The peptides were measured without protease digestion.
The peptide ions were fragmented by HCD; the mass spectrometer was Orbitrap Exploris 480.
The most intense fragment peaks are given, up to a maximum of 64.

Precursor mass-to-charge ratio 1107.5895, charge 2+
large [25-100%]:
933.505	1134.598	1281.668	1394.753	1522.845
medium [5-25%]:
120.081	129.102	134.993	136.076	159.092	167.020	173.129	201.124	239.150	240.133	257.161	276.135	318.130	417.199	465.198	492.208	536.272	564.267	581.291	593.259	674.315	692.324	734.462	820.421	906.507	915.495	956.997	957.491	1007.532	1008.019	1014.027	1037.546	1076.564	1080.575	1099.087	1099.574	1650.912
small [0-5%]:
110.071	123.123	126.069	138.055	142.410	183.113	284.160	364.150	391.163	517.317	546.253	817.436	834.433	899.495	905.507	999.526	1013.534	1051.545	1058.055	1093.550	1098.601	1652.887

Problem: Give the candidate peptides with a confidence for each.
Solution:
#1 VTTDFQKIFPMGDRLYIGL [almost certain, 99%]

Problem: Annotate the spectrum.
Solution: 120.081 Imm-F | 136.076 Imm-Y | 173.129 a2 | 183.113 b2-H2O | 201.124 b2 | 257.161 internal QK | 276.135 internal FQ | 284.160 b3-H2O | 318.130 internal TTD | 364.150 internal TDF | 391.163 internal DFQ | 417.199 b4 | 465.198 internal TTDF | 492.208 internal TDFQ | 517.317 internal FQKI | 536.272 a5 | 546.253 b5-H2O | 564.267 b5 | 674.315 b6-H2O | 692.324 b6 | 734.462 y6 | 817.436 y14-NH3(2+) | 820.421 b7 | 899.495 y15(2+) | 905.507 a8 | 906.507 y8 | 915.495 b8-H2O | 933.505 b8 | 1007.532 y17(2+) | 1013.534 b17(2+) | 1014.027 b17(2+) 13C | 1037.546 y9 | 1058.055 y18(2+) | 1080.575 b9 | 1134.598 y10 | 1281.668 y11 | 1394.753 y12 | 1522.845 y13 | 1650.912 y14